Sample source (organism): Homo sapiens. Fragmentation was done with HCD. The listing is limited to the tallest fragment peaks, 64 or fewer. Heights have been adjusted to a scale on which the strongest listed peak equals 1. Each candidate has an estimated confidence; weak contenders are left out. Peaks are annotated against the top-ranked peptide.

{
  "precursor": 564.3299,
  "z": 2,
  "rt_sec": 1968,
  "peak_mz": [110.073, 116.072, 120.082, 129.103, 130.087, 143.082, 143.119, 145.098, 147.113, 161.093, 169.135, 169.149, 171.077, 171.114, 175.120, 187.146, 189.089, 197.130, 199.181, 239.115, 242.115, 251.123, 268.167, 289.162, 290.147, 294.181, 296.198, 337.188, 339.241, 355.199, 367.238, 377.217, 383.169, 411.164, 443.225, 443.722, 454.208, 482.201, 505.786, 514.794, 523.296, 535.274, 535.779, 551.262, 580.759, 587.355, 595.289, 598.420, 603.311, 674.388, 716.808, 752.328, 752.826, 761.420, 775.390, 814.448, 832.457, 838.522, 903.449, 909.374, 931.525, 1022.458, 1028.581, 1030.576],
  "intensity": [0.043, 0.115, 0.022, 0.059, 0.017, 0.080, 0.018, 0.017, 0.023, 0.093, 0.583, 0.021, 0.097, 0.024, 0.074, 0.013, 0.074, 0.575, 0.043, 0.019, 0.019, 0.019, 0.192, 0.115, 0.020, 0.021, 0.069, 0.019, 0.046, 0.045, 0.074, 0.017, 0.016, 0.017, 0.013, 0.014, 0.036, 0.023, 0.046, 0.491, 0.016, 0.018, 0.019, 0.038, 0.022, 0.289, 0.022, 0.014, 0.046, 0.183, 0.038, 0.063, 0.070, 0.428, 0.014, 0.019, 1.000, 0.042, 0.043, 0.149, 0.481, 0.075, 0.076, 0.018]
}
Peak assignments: 175.12 y1; 377.22 y3; 587.36 y5; 294.18 y5++; 674.39 y6; 761.42 y7; 832.46 y8; 931.53 y9; 1028.58 y10; 514.79 y10++; 197.13 b2; 296.20 b3; 367.24 b4; 814.45 y8-H2O; 505.79 y10-H2O++; 523.30 b6-H2O; 169.14 a2; 339.24 a4; 143.12 int(VA-CO); 171.11 int(VA); 268.17 int(PVA); 355.20 int(PVAS)
First choice: VPVASSPITTR 99%
Mods: none; Chemical formula: C49H86N14O16; Mass error: +9.4 ppm; Intensity explained: 73%; Bond coverage: 8 of 10; Source protein: Cell division cycle protein 20 homolog B (CDC20B, Q86Y33); Location: 66-76; Organism: Homo sapiens